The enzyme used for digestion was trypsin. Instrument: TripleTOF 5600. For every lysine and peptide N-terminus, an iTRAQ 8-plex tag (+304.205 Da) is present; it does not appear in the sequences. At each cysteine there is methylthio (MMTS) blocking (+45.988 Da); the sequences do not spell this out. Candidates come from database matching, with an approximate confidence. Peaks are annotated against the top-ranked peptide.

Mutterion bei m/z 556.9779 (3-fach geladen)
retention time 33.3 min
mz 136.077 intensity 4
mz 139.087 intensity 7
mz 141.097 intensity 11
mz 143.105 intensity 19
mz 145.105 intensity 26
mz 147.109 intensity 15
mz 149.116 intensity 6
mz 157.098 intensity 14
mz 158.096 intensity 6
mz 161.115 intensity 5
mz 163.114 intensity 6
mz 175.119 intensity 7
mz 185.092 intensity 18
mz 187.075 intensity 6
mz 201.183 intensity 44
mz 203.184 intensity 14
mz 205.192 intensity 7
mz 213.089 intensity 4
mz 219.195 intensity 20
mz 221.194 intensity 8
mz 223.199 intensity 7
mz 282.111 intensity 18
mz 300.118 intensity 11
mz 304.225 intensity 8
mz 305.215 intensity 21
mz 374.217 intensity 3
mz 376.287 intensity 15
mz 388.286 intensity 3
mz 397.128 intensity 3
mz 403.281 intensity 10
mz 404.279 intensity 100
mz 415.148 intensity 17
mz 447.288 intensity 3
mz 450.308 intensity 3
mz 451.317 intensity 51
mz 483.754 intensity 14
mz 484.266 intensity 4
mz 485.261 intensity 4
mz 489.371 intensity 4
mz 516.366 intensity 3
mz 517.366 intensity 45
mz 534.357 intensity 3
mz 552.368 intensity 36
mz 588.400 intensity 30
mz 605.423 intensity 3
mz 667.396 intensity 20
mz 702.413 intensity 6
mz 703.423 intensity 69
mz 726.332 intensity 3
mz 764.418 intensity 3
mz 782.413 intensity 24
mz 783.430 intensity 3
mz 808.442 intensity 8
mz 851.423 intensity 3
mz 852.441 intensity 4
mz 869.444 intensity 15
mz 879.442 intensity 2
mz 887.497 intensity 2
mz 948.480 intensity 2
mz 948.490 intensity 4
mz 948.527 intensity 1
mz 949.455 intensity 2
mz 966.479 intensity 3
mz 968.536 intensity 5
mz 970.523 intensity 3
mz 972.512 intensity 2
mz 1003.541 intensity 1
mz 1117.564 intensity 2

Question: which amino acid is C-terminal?
Lysine, i.e. K.

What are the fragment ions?
157.098 internal PS-CO | 185.092 internal PS | 300.118 internal DPS | 376.287 a1 | 404.279 b1 | 451.317 y1 | 483.754 y6++ | 489.371 a2 | 517.366 b2 | 534.357 y2-H2O | 552.368 y2 | 588.400 b3 | 667.396 y3 | 703.423 b4 | 764.418 y4-H2O | 782.413 y4 | 852.441 y5-NH3 | 869.444 y5 | 887.497 b6 | 948.490 y6-H2O | 1117.564 b8

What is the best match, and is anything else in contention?
#1 VLADPSDDTK (almost certain, 99%)

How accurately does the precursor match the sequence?
The error is -4.3 ppm relative to the theoretical m/z of 556.9803.

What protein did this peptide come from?
Plectin (PLEC, Q15149), residues 2979 to 2988 (shared; other genes: 1).